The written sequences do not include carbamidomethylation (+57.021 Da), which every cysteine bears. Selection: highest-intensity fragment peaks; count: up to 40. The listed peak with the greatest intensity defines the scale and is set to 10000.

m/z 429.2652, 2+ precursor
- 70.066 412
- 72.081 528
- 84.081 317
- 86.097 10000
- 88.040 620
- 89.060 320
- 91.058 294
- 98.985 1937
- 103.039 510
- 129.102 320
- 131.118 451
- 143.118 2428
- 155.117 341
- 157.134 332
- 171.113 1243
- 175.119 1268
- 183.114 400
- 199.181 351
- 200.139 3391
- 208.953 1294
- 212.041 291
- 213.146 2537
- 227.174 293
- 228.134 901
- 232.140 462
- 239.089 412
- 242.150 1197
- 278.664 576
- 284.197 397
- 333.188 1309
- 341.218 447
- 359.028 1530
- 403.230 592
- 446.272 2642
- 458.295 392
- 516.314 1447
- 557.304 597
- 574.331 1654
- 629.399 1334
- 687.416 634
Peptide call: GLLQITGR [99%]
Elemental formula: C37H68N12O11; Theoretical neutral mass: 856.5131 Da; Backbone bonds with an ion: 6 of 7; Protein match: Glycoside hydrolase family 19 protein (PA0629, G3XD75); Residues: 124-131; Observed mass: 856.516 Da
Assignments: 86.097 is imm L/I, 143.118 is a2, 171.113 is b2, 175.119 is y1, 199.181 is LL-CO internal, 227.174 is LL internal, 232.140 is y2, 242.150 is LQ internal, 278.664 is y5-H2O 2+, 284.197 is b3, 333.188 is y3, 446.272 is y4, 557.304 is y5-NH3, 574.331 is y5, 687.416 is y6

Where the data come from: Sample: Pseudomonas aeruginosa PAO1. Experimental condition: strain: PAO1; material: cell lysate; medium: iron-starvation medium. The proteins were cleaved with trypsin. Acquired on Q Exactive.